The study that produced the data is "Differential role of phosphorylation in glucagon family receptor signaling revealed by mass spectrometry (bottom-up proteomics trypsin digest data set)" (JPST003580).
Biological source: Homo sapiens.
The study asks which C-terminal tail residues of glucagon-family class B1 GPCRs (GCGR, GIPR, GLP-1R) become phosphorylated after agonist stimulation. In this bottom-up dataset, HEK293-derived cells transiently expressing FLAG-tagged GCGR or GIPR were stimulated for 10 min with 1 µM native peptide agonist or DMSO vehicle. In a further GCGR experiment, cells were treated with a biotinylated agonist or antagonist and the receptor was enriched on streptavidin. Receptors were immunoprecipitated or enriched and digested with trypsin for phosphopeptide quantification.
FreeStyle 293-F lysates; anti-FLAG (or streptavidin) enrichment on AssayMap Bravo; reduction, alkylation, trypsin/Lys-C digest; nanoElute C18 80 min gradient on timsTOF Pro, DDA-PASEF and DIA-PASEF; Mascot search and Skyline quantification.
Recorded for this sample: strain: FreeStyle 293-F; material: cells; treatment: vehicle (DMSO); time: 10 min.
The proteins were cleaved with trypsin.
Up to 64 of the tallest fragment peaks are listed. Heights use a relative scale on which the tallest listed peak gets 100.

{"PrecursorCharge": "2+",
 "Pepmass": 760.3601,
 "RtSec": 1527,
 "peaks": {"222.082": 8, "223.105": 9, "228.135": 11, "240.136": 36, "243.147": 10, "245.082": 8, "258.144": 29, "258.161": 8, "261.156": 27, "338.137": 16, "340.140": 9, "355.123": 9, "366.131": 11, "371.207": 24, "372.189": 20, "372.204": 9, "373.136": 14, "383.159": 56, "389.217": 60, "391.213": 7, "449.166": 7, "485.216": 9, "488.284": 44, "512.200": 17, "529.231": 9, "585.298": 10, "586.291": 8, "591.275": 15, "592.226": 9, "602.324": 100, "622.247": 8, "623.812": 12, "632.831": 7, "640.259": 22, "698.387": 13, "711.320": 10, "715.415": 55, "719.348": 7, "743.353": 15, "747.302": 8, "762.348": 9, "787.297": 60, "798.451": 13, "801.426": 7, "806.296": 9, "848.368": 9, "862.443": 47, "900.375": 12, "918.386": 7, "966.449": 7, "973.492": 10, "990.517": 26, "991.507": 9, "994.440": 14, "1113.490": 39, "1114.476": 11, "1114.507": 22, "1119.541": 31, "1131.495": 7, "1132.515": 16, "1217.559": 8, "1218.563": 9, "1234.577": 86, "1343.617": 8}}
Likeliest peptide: [+57.0215]-EVDEQM[+15.9949]LNVQNK (30%); else E[+57.0215]VDEQM[+15.9949]LNVQNK (25%)
What each peak is for the leading candidate:
ion	m/z
int LN	228.135
y2-H2O	243.147
a2	258.144
y2	261.156
int DEQ-H2O	355.123
y3-NH3	372.189
int DEQ	373.136
b3-H2O	383.159
y3	389.217
y4	488.284
b4-H2O	512.200
y5-NH3	585.298
y5	602.324
b5-H2O	640.259
y6-NH3	698.387
y6	715.415
b6-H2O	787.297
y7-CH4SO	798.451
y7	862.443
b7-H2O	900.375
b7	918.386
y8-NH3	973.492
y8	990.517
b9-H2O	1113.490
b9-NH3	1114.476
y9	1119.541
b9	1131.495
y10-NH3	1217.559
y10-NH3 M+1	1218.563
y10	1234.577